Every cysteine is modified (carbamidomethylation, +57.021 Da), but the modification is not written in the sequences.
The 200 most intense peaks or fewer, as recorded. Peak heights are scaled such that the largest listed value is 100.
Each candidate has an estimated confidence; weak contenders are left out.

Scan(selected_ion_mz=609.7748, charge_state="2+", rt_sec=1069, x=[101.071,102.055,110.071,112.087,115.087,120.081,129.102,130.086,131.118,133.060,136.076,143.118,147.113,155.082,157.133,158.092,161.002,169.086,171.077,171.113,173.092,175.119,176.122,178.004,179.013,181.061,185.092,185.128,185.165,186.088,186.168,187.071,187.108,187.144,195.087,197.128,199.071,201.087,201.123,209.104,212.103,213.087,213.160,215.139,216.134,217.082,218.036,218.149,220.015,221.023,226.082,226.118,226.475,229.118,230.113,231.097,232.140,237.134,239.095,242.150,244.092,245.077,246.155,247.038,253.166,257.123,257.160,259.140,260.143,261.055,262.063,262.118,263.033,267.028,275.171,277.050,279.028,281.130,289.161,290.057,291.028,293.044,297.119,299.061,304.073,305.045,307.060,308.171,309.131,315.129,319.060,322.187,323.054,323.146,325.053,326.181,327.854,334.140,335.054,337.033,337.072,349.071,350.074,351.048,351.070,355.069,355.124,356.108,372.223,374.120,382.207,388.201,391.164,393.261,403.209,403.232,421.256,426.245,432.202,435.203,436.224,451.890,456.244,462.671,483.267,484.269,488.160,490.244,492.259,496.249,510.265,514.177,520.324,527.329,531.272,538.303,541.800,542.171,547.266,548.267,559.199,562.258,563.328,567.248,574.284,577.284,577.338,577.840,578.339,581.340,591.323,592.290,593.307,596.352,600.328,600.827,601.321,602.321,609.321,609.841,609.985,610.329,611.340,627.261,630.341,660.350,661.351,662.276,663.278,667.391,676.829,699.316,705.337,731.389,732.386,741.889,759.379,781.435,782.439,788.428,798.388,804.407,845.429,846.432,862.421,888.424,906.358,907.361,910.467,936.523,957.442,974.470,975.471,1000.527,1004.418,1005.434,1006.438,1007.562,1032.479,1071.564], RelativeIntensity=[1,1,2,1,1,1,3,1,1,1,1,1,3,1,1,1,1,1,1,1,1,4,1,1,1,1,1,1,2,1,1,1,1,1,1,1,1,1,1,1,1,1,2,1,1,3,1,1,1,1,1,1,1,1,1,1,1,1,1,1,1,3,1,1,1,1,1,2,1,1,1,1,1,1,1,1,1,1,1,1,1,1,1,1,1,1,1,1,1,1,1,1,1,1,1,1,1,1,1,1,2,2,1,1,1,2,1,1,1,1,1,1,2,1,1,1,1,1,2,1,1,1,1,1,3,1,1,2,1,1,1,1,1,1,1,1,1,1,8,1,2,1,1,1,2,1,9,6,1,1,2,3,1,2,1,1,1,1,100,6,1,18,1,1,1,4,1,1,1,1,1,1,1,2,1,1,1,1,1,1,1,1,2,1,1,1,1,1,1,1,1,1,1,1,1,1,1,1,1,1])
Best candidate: DEENALGPM[Oxidation]AR - almost certain
Modified residues: oxidation on M9; Error: +0.3 ppm; Cleavages seen: 8 of 10; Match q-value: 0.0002; Residues the ladder does not order: D1-E2, P8-M9
Peak identities:
102.06 → immonium E
112.09 → immonium R-NH3
158.09 → y1-NH3
175.12 → y1
176.12 → y1 iso1
217.08 → a2
242.15 → internal ALG
245.08 → b2
246.16 → y2
297.12 → internal ENA-H2O
315.13 → internal ENA
356.11 → b3-H2O
374.12 → b3
426.25 → y4-CH4SO
483.27 → y5-CH4SO
484.27 → y5-CH4SO iso1
488.16 → b4
490.24 → y4
542.17 → b5-NH3
547.27 → y5
548.27 → y5 iso1
559.20 → b5
596.35 → y6-CH4SO
660.35 → y6
661.35 → y6 iso1
667.39 → y7-CH4SO
731.39 → y7
732.39 → y7 iso1
781.44 → y8-CH4SO
782.44 → y8-CH4SO iso1
845.43 → y8
846.43 → y8 iso1
957.44 → y9-NH3
974.47 → y9
975.47 → y9 iso1

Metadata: Proteolysis: trypsin. Instrument and fragmentation method: Orbitrap Exploris 480, HCD.